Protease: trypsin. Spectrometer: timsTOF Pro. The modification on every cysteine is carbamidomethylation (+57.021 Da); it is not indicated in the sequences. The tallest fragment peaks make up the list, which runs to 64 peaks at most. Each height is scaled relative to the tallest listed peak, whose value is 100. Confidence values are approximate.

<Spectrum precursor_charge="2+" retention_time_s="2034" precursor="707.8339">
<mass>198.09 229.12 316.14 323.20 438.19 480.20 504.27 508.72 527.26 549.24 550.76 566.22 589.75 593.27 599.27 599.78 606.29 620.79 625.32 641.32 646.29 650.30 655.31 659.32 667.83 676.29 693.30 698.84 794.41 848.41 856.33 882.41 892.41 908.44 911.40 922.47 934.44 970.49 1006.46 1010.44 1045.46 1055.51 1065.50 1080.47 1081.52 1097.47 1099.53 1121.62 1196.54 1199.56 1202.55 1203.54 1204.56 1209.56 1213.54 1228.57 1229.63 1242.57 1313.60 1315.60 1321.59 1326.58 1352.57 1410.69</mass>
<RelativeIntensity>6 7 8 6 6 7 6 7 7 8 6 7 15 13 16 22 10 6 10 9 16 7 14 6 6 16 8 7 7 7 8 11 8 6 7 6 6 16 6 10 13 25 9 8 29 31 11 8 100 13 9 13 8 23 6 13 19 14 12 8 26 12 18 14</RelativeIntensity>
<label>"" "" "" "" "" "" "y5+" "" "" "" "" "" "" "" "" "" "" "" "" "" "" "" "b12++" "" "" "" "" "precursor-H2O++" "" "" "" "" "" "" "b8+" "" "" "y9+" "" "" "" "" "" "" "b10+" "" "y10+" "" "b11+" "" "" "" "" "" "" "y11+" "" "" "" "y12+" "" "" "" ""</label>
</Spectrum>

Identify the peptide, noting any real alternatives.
{"VSEESEHIGLDLS": "confident, 99%"}

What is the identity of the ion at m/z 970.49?
Peak m/z 970.49 -> y9+: the last 9 residues (SEHIGLDLS), charge 1+.

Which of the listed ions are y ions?
y5, y9, y10, y11 and y12.

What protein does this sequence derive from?
Ammonium transporter (SAMN05444388_101608, A0A1M5GXH6), residues 429 to 441; the same sequence is also encoded elsewhere (other genes: 1).

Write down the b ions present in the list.
b8, b10, b11 and b12.